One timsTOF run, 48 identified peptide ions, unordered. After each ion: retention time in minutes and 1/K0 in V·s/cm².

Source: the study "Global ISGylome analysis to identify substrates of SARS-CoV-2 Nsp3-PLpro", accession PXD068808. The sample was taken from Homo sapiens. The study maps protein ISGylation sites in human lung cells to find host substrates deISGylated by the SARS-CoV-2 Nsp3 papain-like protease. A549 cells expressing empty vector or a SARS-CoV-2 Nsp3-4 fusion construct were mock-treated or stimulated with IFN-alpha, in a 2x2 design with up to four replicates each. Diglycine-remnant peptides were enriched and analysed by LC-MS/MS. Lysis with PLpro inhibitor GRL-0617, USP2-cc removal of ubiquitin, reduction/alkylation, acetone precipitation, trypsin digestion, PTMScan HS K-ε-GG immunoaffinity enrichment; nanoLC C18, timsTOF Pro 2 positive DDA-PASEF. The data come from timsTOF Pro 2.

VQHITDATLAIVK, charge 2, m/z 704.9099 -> 1/K0 0.978, RT 32.1 min
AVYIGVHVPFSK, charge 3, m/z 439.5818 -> 1/K0 0.782, RT 36.6 min
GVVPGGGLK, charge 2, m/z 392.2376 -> 1/K0 0.724, RT 24.3 min
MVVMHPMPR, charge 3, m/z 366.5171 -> 1/K0 0.733, RT 25.8 min
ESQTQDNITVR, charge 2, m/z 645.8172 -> 1/K0 0.882, RT 21.0 min
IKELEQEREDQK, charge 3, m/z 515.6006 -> 1/K0 0.729, RT 16.7 min
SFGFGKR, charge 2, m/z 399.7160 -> 1/K0 0.733, RT 21.3 min
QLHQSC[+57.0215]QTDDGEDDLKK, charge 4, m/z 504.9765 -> 1/K0 0.752, RT 17.1 min
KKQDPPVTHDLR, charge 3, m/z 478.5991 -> 1/K0 0.722, RT 16.0 min
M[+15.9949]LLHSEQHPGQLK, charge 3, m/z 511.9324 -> 1/K0 0.781, RT 20.0 min
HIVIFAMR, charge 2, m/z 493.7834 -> 1/K0 0.841, RT 33.9 min
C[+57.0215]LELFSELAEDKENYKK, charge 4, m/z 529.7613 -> 1/K0 0.766, RT 37.5 min
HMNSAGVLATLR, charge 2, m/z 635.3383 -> 1/K0 0.910, RT 30.4 min
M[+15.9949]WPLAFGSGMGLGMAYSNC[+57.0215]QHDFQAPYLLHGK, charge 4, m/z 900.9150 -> 1/K0 1.048, RT 47.0 min
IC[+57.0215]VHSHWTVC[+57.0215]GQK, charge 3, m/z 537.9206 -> 1/K0 0.771, RT 23.8 min
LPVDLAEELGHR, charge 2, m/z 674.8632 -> 1/K0 0.959, RT 36.4 min
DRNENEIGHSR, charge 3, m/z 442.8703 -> 1/K0 0.712, RT 13.7 min
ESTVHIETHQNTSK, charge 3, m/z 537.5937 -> 1/K0 0.788, RT 16.4 min
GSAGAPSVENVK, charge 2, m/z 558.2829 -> 1/K0 0.822, RT 21.0 min
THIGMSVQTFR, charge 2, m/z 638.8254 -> 1/K0 0.899, RT 28.7 min
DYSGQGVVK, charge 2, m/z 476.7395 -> 1/K0 0.795, RT 20.6 min
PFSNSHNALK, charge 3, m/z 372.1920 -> 1/K0 0.708, RT 18.0 min
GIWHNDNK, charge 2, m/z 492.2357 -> 1/K0 0.799, RT 19.0 min
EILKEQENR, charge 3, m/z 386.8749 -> 1/K0 0.714, RT 17.4 min
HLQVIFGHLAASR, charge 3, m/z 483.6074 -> 1/K0 0.788, RT 32.0 min
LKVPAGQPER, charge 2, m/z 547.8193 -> 1/K0 0.831, RT 20.6 min
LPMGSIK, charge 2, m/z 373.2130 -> 1/K0 0.716, RT 26.0 min
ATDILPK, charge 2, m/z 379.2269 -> 1/K0 0.714, RT 25.1 min
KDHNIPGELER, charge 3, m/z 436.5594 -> 1/K0 0.726, RT 20.8 min
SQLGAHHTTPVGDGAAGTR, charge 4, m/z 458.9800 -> 1/K0 0.790, RT 18.1 min
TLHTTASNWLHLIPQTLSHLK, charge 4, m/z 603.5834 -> 1/K0 0.836, RT 44.4 min
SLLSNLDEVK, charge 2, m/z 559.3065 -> 1/K0 0.863, RT 37.1 min
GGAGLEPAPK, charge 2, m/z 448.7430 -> 1/K0 0.750, RT 19.4 min
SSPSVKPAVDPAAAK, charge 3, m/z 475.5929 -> 1/K0 0.779, RT 21.8 min
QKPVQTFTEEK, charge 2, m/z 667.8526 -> 1/K0 0.914, RT 20.3 min
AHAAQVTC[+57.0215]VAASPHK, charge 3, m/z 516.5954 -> 1/K0 0.797, RT 17.4 min
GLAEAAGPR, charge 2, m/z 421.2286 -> 1/K0 0.736, RT 19.8 min
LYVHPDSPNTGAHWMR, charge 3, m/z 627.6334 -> 1/K0 0.803, RT 28.6 min
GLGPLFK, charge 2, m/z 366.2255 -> 1/K0 0.711, RT 35.3 min
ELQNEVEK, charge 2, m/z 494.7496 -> 1/K0 0.827, RT 18.8 min
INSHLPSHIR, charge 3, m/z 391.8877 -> 1/K0 0.703, RT 20.4 min
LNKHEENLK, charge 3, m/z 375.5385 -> 1/K0 0.702, RT 13.2 min
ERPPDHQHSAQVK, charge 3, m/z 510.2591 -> 1/K0 0.752, RT 12.4 min
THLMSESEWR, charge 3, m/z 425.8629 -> 1/K0 0.717, RT 26.2 min
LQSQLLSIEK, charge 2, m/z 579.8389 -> 1/K0 0.871, RT 34.0 min
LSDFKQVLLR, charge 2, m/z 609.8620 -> 1/K0 0.912, RT 41.8 min
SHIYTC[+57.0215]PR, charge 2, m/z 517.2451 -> 1/K0 0.816, RT 17.5 min
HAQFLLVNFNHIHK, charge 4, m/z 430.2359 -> 1/K0 0.712, RT 33.2 min